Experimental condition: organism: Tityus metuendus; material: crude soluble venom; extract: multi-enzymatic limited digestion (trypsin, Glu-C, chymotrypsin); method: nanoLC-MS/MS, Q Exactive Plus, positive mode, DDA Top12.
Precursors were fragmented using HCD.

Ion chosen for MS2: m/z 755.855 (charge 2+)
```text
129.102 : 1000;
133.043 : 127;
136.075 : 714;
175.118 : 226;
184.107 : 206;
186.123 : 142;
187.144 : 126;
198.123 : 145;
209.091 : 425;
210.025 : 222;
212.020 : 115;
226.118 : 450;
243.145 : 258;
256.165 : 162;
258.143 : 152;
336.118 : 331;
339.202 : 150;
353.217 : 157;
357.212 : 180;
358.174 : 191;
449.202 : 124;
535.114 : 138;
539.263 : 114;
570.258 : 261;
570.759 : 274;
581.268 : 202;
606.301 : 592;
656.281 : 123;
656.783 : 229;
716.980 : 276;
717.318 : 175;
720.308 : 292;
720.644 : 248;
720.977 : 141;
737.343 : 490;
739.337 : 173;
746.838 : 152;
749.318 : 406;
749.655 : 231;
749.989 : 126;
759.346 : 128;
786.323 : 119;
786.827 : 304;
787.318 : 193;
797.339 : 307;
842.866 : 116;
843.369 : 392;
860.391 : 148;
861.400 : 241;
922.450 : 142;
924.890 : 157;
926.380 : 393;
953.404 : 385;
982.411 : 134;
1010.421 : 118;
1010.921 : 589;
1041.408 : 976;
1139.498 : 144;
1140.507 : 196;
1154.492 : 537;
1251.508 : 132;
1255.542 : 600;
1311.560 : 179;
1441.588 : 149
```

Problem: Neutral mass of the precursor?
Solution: M = (m/z − 1.00728) × 2 = 1509.695 Da.

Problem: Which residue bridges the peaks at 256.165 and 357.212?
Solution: Gap 101.047: threonine (T), residue mass 101.048.

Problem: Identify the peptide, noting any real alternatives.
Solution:
#1 VGVTLDETDYNER [0.99]

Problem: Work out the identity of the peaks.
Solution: 129.102 [a2], 136.075 [imm. Y], 175.118 [y1], 256.165 [b3], 258.143 [GVT internal], 339.202 [b4-H2O], 357.212 [b4], 581.268 [y4], 797.339 [y6], 926.380 [y7], 1041.408 [y8], 1154.492 [y9], 1255.542 [y10]

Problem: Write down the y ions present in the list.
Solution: y1, y4, y6, y7, y8, y9 and y10.

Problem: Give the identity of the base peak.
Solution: Identity of m/z 129.102: a2 - the first 2 residues (VG), charge 1+, minus CO.

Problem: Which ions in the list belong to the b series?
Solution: b3 and b4.